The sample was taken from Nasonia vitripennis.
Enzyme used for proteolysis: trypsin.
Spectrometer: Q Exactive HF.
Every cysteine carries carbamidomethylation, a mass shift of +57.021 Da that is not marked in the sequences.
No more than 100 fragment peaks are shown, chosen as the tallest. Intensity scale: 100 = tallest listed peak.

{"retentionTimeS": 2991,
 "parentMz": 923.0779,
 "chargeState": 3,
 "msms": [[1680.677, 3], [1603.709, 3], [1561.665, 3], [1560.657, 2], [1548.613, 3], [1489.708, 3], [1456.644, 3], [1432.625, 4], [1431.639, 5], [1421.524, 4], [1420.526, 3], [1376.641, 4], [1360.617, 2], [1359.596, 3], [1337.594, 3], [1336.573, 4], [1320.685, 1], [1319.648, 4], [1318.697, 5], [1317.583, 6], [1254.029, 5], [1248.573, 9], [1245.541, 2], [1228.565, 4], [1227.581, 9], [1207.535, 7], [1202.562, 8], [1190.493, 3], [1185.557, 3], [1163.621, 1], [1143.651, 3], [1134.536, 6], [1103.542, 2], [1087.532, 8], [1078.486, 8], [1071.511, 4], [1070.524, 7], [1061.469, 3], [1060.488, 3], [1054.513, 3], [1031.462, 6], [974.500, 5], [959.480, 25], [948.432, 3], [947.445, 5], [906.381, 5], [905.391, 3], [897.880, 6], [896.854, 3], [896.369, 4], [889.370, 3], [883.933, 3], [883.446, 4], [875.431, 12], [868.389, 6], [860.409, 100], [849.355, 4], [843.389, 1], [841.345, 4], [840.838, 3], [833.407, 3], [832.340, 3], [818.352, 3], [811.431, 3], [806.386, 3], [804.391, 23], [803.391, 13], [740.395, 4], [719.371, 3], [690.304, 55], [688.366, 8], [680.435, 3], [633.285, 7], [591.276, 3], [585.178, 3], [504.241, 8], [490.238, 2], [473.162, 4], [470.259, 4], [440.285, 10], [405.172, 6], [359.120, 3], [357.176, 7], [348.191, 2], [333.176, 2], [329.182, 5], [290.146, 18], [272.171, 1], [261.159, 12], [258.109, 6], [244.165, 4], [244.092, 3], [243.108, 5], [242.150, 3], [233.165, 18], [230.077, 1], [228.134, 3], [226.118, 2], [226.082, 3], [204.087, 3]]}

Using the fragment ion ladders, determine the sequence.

Precursor m/z 923.0779 at 3+ works out to 2766.212 Da neutral mass.

From the C-terminus, the y series, with water plus one proton (19.018) as its origin:
y2 290.146: +271.128 = a gap that could be D + R
y3 405.172: +115.026 = D
y4 504.241: +99.069 = V
y5 633.285: +129.044 = E
y6 690.304: +57.019 = G
y7 803.391: +113.087 = L/I
y8 860.409: +57.018 = G
y9 959.480: +99.071 = V
y10 1087.532: +128.052 = Q
y11 1202.562: +115.030 = D
y12 1317.583: +115.021 = D
y13 1431.639: +114.056 = N
From the last y ion to the intact peptide (MH+): 1335.58 = a gap, left open

From the N-terminus, the b series, with one proton (1.007) as its origin:
b2 261.159: +260.152 = a gap that could be F + L/I
b3 348.191: +87.032 = S
b5 591.276: +243.085 = a gap that could be D + Q, or E + N, or G + W
b6 719.371: +128.095 = K
b7 833.407: +114.036 = N
b8 947.445: +114.038 = N
b9 1078.486: +131.041 = M
b10 1207.535: +129.049 = E
b11 1336.573: +129.038 = E
b? 1680.677: +344.104 = a gap, left open

Combined: (260.152 Da)S(243.085 Da)KNNMEENDDQVGLGEVD(271.128 Da). These steps give only the mass of each gap. Read L as L or I.

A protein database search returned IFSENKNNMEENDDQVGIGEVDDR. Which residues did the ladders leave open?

The gap of 260.152 is IF, calculated 260.152.
The gap of 243.085 is EN, calculated 243.086.
The gap of 271.128 is DR, calculated 271.128.
Whole peptide: calculated 2766.204 Da, measured 2766.212.

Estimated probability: 99%
Peak annotations: [(860.409, "y8"), (690.304, "y6"), (959.480, "y9"), (233.165, "a2"), (290.146, "y2"), (803.391, "y7"), (261.159, "b2"), (1087.532, "y10"), (504.241, "y4"), (1202.562, "y11"), (1078.486, "b9"), (1070.524, "y10-NH3"), (1207.535, "b10"), (633.285, "y5"), (405.172, "y3"), (1317.583, "y12"), (947.445, "b8"), (1431.639, "y13"), (1254.029, "y22++"), (1336.573, "b11"), (841.345, "b14++ iso1"), (1432.625, "b12-H2O"), (896.369, "b15-NH3++"), (473.162, "int(NDDQ)"), (840.838, "b14++"), (1190.493, "b10-NH3"), (832.340, "b14-NH3++"), (1680.677, "b14"), (359.120, "int(END)"), (244.092, "int(EN)"), (228.134, "int(QV)"), (1548.613, "b13-NH3"), (1561.665, "y14 iso1"), (591.276, "b5"), (226.082, "int(EN-H2O)"), (833.407, "b7"), (719.371, "b6"), (1060.488, "b9-H2O"), (1061.469, "b9-NH3"), (1560.657, "y14"), (348.191, "b3"), (230.077, "int(ND)"), (843.389, "y8-NH3")]
Likely interfering peptide: AADVLQNCVAPM[+15.9949]VQDAK (2+, m/z 923.44): b3 258.109, y3 333.176, b4 357.176, b5 470.259, y7 804.391, y8 875.431, y9 974.500, y11 1248.573, y13 1489.708